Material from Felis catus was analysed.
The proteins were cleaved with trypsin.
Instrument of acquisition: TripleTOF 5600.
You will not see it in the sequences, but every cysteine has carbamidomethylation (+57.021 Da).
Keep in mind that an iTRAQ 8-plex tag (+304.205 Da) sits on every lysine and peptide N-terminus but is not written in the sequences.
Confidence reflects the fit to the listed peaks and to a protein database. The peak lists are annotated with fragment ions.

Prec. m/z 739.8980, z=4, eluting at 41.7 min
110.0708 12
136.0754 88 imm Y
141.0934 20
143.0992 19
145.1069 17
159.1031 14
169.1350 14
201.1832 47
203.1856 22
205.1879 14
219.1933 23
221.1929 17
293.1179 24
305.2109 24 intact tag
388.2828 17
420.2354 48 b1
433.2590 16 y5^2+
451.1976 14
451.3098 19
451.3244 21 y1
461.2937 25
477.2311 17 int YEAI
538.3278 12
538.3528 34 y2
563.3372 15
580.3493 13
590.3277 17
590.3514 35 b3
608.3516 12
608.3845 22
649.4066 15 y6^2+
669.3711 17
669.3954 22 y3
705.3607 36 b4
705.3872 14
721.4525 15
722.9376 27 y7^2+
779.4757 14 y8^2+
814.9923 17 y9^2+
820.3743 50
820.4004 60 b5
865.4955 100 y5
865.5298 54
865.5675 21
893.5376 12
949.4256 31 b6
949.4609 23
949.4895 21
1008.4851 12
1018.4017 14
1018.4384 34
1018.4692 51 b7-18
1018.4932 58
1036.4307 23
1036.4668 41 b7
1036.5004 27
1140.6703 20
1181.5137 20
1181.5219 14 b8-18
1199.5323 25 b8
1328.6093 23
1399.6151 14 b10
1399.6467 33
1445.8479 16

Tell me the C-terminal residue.
Lysine (K)

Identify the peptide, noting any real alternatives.
1. DGIDDESYEAIFKPVMSK 0.99

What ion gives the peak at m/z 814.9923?
The peak at m/z 814.9923 comes from y9^2+, that is, the last 9 residues (AIFKPVMSK), charge 2+.

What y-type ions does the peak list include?
y1, y2, y3, y5, y6, y7, y8 and y9.

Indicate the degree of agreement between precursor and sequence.
The calculated m/z comes out at 739.8990, for an error of -1.3 ppm.

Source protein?
Histone deacetylase 1 (HDAC1, A0ABI8AM90), residues 230 to 247.